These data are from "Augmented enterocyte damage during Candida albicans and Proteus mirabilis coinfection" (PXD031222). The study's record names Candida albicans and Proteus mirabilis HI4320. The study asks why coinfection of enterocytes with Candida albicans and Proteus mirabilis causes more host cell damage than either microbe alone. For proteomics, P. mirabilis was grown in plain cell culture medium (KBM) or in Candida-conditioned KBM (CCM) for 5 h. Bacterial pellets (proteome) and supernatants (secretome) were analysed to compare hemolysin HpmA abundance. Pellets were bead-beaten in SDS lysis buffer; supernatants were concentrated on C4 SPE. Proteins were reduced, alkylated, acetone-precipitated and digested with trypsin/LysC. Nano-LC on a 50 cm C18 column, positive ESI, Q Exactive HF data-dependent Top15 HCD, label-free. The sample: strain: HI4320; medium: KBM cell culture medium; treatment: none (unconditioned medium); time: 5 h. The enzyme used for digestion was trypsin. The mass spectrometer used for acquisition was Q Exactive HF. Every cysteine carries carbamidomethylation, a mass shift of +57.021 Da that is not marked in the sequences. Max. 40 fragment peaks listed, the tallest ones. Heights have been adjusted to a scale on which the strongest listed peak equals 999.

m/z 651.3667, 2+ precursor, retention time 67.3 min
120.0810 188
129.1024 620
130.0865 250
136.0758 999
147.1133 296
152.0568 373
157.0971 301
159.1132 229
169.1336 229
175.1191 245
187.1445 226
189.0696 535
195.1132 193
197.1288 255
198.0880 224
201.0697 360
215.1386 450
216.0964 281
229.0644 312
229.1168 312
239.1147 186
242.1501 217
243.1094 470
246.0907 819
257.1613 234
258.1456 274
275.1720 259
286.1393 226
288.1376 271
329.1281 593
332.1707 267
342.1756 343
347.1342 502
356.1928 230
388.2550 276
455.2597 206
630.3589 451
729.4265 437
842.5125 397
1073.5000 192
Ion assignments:
m/z 129.1024: y1-H2O
m/z 130.0865: y1-NH3
m/z 147.1133: y1
m/z 229.0644: b2-NH3
m/z 246.0907: b2
m/z 257.1613: y2-H2O
m/z 258.1456: y2-NH3
m/z 275.1720: y2
m/z 329.1281: b3-H2O
m/z 342.1756: internal VNQ
m/z 347.1342: b3
m/z 356.1928: internal NQL
m/z 388.2550: y3
m/z 455.2597: internal LVNQ
m/z 630.3589: y5
m/z 729.4265: y6
m/z 842.5125: y7
Possible sequences:
1. MNTLLVNQLQK (confidence 0.99)
Modified residues: none; Elemental formula: C56H100N16O17S; Monoisotopic mass: 1300.7173 Da; Mass error: +1.2 ppm; Share of listed intensity explained: 47%; Observed mass: 1300.719 Da; Residues whose order the peaks leave open: M1-N2, N7-Q8